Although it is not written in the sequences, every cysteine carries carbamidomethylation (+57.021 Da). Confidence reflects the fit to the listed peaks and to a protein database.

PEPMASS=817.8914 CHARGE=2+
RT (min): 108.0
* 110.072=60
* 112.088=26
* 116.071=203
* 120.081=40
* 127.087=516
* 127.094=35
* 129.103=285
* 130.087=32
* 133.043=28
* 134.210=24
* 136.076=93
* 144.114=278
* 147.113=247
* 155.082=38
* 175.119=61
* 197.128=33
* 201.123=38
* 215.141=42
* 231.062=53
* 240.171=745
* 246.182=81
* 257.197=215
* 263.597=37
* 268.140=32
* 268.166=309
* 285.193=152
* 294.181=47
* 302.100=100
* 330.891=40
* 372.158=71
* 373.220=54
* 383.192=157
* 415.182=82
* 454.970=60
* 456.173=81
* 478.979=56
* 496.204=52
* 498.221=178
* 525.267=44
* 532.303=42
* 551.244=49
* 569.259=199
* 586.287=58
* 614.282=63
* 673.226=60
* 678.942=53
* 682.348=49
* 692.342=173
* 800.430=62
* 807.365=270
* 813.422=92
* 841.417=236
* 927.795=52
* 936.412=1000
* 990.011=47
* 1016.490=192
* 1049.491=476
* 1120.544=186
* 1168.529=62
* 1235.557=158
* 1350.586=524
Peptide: [+43.0058]-KLDDAIEDCTNAVK - probable
Elemental formula: C66H111N19O27S
Theoretical neutral mass: 1633.7618 Da
Explained intensity: 60%
From protein: DnaJ homolog subfamily C member 7 (DNAJC7, Q99615)
Location: 309-322
Residues whose order the peaks leave open: K1-L2, T10-A12
Ion assignments:
* 110.072=60 [n/a]
* 112.088=26 [n/a]
* 116.071=203 [n/a]
* 120.081=40 [n/a]
* 127.087=516 [n/a]
* 127.094=35 [n/a]
* 129.103=285 [y1-H2O+]
* 130.087=32 [y1-NH3+]
* 133.043=28 [imm C(cam)]
* 134.210=24 [n/a]
* 136.076=93 [n/a]
* 144.114=278 [a1+]
* 147.113=247 [y1+]
* 155.082=38 [n/a]
* 175.119=61 [n/a]
* 197.128=33 [n/a]
* 201.123=38 [n/a]
* 215.141=42 [n/a]
* 231.062=53 [internal-DD]
* 240.171=745 [n/a]
* 246.182=81 [y2+]
* 257.197=215 [a2+]
* 263.597=37 [n/a]
* 268.140=32 [n/a]
* 268.166=309 [b2-NH3+]
* 285.193=152 [b2+]
* 294.181=47 [n/a]
* 302.100=100 [internal-DDA]
* 330.891=40 [n/a]
* 372.158=71 [n/a]
* 373.220=54 [n/a]
* 383.192=157 [b3-NH3+]
* 415.182=82 [internal-LDDA]
* 454.970=60 [n/a]
* 456.173=81 [n/a]
* 478.979=56 [n/a]
* 496.204=52 [n/a]
* 498.221=178 [b4-NH3+]
* 525.267=44 [n/a]
* 532.303=42 [y5+]
* 551.244=49 [n/a]
* 569.259=199 [b5-NH3+]
* 586.287=58 [b5+]
* 614.282=63 [n/a]
* 673.226=60 [n/a]
* 678.942=53 [n/a]
* 682.348=49 [b6-NH3+]
* 692.342=173 [y6+]
* 800.430=62 [n/a]
* 807.365=270 [y7+]
* 813.422=92 [n/a]
* 841.417=236 [n/a]
* 927.795=52 [n/a]
* 936.412=1000 [y8+]
* 990.011=47 [n/a]
* 1016.490=192 [n/a]
* 1049.491=476 [y9+]
* 1120.544=186 [y10+]
* 1168.529=62 [n/a]
* 1235.557=158 [y11+]
* 1350.586=524 [y12+]

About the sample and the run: organism=Homo sapiens. Recorded for this sample: strain: HEK293T; material: cells; method: Q Exactive, data-dependent MS/MS. Enzymatic digestion was performed using trypsin. The method of fragmentation was HCD.